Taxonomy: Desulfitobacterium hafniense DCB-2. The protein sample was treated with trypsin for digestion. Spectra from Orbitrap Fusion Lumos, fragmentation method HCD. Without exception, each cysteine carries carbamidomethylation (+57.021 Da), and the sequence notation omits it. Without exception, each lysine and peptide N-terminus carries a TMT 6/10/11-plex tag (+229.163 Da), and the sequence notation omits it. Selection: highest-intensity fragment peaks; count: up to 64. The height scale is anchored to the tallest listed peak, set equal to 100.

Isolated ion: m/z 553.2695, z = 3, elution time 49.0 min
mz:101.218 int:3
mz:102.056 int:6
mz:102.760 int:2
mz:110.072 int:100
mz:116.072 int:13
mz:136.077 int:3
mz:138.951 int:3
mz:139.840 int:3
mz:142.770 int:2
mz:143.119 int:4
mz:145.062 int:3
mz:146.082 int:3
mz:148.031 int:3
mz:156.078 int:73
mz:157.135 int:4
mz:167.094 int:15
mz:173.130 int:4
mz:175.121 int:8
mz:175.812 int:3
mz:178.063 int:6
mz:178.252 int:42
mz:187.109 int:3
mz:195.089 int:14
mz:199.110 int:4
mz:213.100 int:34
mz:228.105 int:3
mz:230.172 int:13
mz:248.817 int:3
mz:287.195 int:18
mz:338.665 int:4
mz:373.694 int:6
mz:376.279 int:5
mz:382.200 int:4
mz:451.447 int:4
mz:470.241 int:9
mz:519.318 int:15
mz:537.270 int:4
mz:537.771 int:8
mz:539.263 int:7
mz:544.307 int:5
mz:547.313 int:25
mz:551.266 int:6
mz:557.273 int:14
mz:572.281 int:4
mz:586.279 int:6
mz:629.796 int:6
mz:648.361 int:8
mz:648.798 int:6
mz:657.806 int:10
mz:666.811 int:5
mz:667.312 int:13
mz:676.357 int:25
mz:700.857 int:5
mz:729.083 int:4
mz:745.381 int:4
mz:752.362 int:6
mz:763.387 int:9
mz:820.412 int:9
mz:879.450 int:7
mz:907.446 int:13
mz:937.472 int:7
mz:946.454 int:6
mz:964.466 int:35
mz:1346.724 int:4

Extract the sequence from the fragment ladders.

The precursor ion at m/z 553.2695 carries charge 3+, so its neutral mass is 1656.787 Da.

Start at 19.018 (water plus a proton) and follow the y series from the C-terminus:
y1 156.078: +137.060 = H
y2 213.100: +57.022 = G
y? 470.241: +257.141 = a gap that may be R + T (this step gives no order)
y? 557.273: +87.032 = S
Remainder from the last y ion to MH+: 1100.52 = residues not identified by this step

For the b series, read from the N-terminus and start from a proton (1.007):
b1 287.195: +286.188 = G with the terminal +229.16
b3 547.313: +260.118 = a gap that may be L/I + M(+15.99), or P + Y (this step gives no order)
b4 676.357: +129.044 = E
b5 763.387: +87.030 = S
b6 820.412: +57.025 = G
b7 907.446: +87.034 = S
b8 964.466: +57.020 = G

From b 964.466, y 557.273 and the neutral mass: 137.06 = H

These steps get as far as G<260.118>ESGSGHS<257.141>GH, leaving the gaps open.

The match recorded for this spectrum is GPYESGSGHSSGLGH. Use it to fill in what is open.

PY accounts for the 260.118 gap (calc. 260.116).
SGL accounts for the 257.141 gap (calc. 257.138).
Total: 1656.770 Da calculated, 1656.787 Da from the precursor.

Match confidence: 99%
Peak identities: {"immonium E": 102.056, "immonium H": 110.072, "immonium Y": 136.077, "int(SG)": 145.062, "y(1)": 156.078, "y(2)-H2O": 195.089, "y(2)": 213.100, "cleaved tag": 230.172, "b(1)": 287.195, "y(7)-H2O^2": 338.665, "y(5)": 470.241, "a(3)": 519.318, "y(6)-H2O": 539.263, "b(3)": 547.313, "b(9)^2": 551.266, "y(6)": 557.273, "a(4)": 648.361, "b(12)-H2O^2": 657.806, "b(12)^2": 666.811, "b(4)": 676.357, "b(5)-H2O": 745.381, "b(5)": 763.387, "b(6)": 820.412, "a(7)": 879.450, "b(7)": 907.446, "b(8)-H2O": 946.454, "b(8)": 964.466}